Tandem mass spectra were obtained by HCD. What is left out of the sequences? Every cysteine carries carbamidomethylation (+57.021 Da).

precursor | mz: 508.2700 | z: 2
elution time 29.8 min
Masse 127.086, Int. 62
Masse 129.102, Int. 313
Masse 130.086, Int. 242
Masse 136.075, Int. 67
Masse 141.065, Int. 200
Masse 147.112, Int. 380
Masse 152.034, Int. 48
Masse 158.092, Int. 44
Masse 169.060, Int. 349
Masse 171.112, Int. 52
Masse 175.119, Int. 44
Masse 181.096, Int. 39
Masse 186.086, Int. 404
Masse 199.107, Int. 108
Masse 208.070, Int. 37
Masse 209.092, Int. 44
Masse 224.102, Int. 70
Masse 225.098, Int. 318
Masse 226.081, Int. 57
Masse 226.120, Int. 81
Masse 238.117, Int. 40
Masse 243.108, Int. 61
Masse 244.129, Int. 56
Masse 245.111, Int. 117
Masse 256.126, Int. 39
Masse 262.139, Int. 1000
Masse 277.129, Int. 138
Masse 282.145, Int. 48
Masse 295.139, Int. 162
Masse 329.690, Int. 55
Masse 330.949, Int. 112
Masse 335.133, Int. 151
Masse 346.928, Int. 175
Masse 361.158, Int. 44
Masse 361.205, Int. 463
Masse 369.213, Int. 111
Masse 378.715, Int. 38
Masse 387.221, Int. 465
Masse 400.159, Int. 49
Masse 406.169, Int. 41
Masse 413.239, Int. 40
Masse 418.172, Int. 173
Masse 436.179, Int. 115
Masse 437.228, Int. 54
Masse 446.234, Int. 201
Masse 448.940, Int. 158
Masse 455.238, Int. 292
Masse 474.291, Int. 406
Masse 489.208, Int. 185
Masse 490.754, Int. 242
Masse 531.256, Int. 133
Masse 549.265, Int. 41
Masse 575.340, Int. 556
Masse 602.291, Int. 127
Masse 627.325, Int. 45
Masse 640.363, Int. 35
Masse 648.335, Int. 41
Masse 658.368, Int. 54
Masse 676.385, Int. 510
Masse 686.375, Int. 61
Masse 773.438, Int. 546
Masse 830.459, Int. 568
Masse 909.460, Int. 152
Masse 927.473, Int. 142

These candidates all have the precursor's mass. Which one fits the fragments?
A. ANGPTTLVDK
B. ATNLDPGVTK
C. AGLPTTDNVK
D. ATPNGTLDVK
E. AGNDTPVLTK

Candidate A: ANGPTTLVDK.

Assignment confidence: strong
Ion assignments: 147.112 y1 | 262.139 y2 | 361.205 y3 | 474.291 y4 | 575.340 y5 | 676.385 y6 | 773.438 y7 | 387.221 y7++ | 830.459 y8 | 186.086 b2 | 243.108 b3 | 129.102 y1-H2O | 130.086 y1-NH3 | 244.129 y2-H2O | 245.111 y2-NH3 | 329.690 y6-H2O++ | 927.473 y9-NH3 | 169.060 b2-NH3 | 225.098 b3-H2O | 226.081 b3-NH3 | 158.092 a2 | 171.112 internal-PT-CO | 181.096 internal-PT-H2O | 199.107 internal-PT | 238.117 internal-GPT-H2O | 256.126 internal-GPT | 413.239 internal-PTTL